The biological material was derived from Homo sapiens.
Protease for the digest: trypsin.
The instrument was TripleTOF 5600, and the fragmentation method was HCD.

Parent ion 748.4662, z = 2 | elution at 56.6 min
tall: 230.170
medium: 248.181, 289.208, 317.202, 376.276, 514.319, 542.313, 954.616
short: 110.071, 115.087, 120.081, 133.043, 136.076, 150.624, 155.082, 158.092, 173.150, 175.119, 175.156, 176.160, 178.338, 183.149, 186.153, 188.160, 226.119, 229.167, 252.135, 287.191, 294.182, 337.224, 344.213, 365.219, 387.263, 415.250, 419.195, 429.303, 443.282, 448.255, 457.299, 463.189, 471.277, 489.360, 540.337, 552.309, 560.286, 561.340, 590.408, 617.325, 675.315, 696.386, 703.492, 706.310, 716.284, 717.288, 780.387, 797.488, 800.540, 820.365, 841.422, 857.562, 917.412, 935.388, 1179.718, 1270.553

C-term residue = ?
The residue is lysine (K).

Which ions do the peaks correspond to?
internal PGA at 226.119 | tag ion at 230.170 | internal PGP at 252.135 | a1 at 289.208 | b1 at 317.202 | internal PGPL at 365.219 | y1 at 376.276 | a3 at 443.282 | b3 at 471.277 | y2 at 489.360 | a4 at 514.319 | b4 at 542.313 | y3 at 590.408 | b6 at 696.386 | y4 at 703.492 | y5 at 800.540 | y6 at 857.562 | y7 at 954.616 | y10 at 1179.718

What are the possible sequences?
1. (tmt)-SPGAPGPLTLK(tmt) (firm)

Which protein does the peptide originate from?
Zyxin (ZYX, Q15942), residues 344 to 354.

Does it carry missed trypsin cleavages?
None present.